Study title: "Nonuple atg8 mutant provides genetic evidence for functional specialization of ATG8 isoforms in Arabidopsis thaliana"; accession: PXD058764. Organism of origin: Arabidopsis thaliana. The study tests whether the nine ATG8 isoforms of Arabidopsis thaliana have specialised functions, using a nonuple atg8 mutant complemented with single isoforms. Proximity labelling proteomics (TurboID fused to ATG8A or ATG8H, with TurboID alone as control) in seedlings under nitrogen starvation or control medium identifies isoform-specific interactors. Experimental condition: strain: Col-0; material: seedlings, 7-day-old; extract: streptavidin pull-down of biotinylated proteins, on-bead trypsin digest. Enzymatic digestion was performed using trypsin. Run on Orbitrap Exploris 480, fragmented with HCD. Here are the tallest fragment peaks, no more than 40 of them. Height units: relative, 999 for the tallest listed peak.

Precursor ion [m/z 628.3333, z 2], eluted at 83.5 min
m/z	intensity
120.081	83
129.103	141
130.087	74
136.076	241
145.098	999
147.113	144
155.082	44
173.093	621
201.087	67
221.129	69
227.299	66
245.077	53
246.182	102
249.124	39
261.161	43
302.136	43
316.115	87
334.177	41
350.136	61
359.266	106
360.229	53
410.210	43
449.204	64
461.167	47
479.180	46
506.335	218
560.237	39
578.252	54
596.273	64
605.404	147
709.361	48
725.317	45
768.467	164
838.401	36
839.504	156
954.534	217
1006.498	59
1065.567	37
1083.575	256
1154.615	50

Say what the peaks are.
147.11	y1 +K
246.18	y2 +V
359.27	y3 +L
506.34	y4 +F
605.40	y5 +V
768.47	y6 +Y
839.50	y7 +A
954.53	y8 +D
1083.58	y9 +E
1154.62	y10 +A
173.09	b2 +TA
302.14	b3 +E
129.10	y1-18
130.09	y1-17
1065.57	y9-18
155.08	b2-18
145.10	a2
201.09	internal-AE
245.08	internal-ED
261.16	internal-FL
316.12	internal-AED
334.18	internal-AYV
350.14	internal-DAY
360.23	internal-VFL
410.21	internal-YVF
449.20	internal-DAYV
479.18	internal-EDAY
120.08	immonium F
136.08	immonium Y

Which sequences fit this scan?
1) TAEDAYVFLVK (99%)

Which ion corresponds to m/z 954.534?
The peak at m/z 954.534 is the ion y8, which here means the last 8 residues (DAYVFLVK), charge 1+.